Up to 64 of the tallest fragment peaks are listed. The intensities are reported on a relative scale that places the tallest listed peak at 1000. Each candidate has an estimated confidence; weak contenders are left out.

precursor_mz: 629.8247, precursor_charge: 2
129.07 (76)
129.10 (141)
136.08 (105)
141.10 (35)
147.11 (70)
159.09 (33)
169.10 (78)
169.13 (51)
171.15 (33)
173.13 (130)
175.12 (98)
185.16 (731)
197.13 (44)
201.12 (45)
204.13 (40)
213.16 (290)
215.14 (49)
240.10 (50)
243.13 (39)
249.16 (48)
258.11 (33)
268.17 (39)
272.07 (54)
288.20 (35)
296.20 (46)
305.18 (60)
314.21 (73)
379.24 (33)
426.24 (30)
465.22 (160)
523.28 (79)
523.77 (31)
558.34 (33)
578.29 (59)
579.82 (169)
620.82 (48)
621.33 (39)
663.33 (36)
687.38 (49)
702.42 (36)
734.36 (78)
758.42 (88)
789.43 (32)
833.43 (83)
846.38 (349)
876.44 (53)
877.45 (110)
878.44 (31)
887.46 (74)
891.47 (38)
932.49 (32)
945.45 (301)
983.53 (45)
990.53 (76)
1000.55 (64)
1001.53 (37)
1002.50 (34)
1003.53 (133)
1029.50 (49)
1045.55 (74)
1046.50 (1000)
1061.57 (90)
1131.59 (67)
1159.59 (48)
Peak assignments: 1046.50 (y10) | 185.16 (a2) | 846.38 (y8) | 945.45 (y9) | 213.16 (b2) | 465.22 (y4) | 129.10 (y1-H2O) | 173.13 (int TV-CO) | 314.21 (b3) | 147.11 (y1) | 305.18 (y3) | 578.29 (y5) | 215.14 (int IT) | 1159.59 (y11) | 620.82 (precursor-H2O++) | 296.20 (b3-H2O) | 201.12 (int TV) | 197.13 (int IT-H2O) | 204.13 (y2)
Call: VITVD(-h2o)GNIC(cam)TGK - 85%
Mods: dehydration on D5 and carbamidomethylation on C9
Molecular formula: C53H91N15O18S
Calculated monoisotopic mass: 1257.6387 Da
Mass error: -3.1 ppm
Matched intensity: 58%
Source protein: NADH dehydrogenase [ubiquinone] 1 alpha subcomplex subunit 10, mitochondrial (NDUFA10, O95299)
Organism: Homo sapiens
Stretches of unproven order: D5-N7

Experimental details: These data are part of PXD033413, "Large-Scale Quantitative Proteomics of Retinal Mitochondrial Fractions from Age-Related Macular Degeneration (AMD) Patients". Derived from Homo sapiens. Proteolysis was carried out with trypsin. Mass spectrometer used: Orbitrap Fusion Lumos.